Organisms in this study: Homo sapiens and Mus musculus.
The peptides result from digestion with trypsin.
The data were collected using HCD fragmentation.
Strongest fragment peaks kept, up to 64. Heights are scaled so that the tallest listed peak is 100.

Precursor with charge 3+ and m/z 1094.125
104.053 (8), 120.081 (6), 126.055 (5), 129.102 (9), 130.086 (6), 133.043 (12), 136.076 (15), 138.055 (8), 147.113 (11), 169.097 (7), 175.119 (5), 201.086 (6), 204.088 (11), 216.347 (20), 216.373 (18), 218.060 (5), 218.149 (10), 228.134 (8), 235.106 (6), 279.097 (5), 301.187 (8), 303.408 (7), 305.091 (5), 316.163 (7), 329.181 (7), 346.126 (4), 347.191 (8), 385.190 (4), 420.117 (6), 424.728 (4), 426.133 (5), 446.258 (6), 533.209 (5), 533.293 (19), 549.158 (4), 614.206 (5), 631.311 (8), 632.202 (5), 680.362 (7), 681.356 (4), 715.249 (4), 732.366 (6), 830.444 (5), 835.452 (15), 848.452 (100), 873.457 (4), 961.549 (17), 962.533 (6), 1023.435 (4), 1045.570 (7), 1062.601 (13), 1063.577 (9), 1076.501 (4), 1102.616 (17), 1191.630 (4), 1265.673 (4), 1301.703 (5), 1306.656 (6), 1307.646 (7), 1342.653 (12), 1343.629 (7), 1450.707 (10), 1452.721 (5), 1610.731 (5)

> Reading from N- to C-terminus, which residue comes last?
That is lysine (K).

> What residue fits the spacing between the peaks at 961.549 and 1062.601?
The two peaks differ by 101.052; this matches threonine (T), residue mass 101.048.

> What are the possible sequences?
YDM[+15.9949]MGTC[+57.0215]SYTMAELC[+57.0215]GSDETLPAFSVEAK
Conf.: fairly confident, 90%
Next best: YDMM[+15.9949]GTC[+57.0215]SYTMAELC[+57.0215]GSDETLPAFSVEAK (doubtful, 5%)
The doubt is over which residue is modified.

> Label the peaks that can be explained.
147.113: y1
218.149: y2
347.191: y3
446.258: y4
533.293: y5
680.362: y6
848.452: y8
424.728: y8++
961.549: y9
1062.601: y10
1191.630: y11
1306.656: y12
1450.707: y14
1610.731: y15
279.097: b2
426.133: b3
614.206: b5
715.249: b6
129.102: y1-H2O
130.086: y1-NH3
329.181: y3-H2O
830.444: y8-H2O
1045.570: y10-NH3
169.097: PA internal
201.086: AE internal
218.060: C[+57.0215]G internal
235.106: FS internal
305.091: C[+57.0215]GS internal
316.163: PAF internal
346.126: DET internal
420.117: C[+57.0215]GSD internal
631.311: PAFSVE internal
104.053: imm M
120.081: imm F
133.043: imm C(cam)
136.076: imm Y

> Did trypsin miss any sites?
Zero.

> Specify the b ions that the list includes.
b2, b3, b5 and b6.